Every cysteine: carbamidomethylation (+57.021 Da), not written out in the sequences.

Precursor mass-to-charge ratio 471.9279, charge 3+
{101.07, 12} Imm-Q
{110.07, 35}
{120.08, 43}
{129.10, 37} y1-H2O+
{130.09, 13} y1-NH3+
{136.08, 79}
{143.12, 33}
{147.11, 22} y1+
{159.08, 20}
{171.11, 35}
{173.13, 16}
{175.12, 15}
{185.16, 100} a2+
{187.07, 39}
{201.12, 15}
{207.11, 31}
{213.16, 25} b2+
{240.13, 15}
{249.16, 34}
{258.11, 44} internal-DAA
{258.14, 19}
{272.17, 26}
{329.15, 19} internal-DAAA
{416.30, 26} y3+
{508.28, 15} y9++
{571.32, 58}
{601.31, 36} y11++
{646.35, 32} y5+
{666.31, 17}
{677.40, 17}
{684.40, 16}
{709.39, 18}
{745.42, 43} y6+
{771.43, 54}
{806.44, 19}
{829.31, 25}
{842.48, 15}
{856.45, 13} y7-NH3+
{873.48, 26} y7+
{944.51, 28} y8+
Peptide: LVDAAAQVDDLRK
Chance of being right: 0.99
Competing matches: n/a
Modifications: none
Mass error: -0.3 ppm
Explained intensity: 41%
Taxon: Nasonia vitripennis
Precursor neutral mass: 1412.762 Da
Likely also present: VASLGLEPR [z=2] - b2+ 171.11, y1+ 175.12, b3+ 258.14, y2+ 272.17, y5+ 571.32, y6+ 684.40, y7+ 771.43

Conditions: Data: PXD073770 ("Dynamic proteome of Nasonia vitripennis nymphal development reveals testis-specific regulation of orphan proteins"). Sample organism: Nasonia vitripennis. enzyme=trypsin. MS used: Q Exactive HF.